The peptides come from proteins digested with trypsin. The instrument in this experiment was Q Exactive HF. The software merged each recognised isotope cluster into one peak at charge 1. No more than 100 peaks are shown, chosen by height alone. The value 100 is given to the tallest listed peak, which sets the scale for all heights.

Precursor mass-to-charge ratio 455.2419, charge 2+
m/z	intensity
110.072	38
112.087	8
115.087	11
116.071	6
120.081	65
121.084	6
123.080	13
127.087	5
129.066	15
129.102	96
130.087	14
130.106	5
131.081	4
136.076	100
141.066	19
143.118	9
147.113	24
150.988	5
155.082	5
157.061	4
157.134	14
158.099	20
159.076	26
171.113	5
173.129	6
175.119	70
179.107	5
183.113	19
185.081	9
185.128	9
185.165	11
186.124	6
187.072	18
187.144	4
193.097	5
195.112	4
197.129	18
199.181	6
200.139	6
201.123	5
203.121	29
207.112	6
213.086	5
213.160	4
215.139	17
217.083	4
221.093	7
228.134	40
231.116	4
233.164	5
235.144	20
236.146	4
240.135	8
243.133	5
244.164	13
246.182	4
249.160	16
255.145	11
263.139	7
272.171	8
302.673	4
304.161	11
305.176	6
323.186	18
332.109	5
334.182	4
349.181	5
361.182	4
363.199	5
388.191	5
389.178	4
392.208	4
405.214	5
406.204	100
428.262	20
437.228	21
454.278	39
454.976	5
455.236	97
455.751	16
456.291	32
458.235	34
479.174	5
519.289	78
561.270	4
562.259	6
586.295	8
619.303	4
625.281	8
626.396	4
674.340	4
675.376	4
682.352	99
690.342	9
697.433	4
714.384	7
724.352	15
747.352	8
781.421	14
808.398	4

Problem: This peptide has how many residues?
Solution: It has 9 residues.

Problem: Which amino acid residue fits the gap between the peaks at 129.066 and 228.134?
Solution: The peaks are 99.068 apart, matching valine (V) with residue mass 99.068.

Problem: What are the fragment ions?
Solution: 175.119 y1 +R, 349.181 y3 +SS, 406.204 y4 +G, 519.289 y5 +L, 682.352 y6 +Y, 781.421 y7 +V, 129.066 b2 +GA, 228.134 b3 +V, 388.191 y4-H2O, 389.178 y4-NH3, 200.139 a3, 112.087 Imm-R-NH3, 136.076 Imm-Y

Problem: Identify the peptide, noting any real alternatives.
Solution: GAVYLGSSR
How sure: 0.85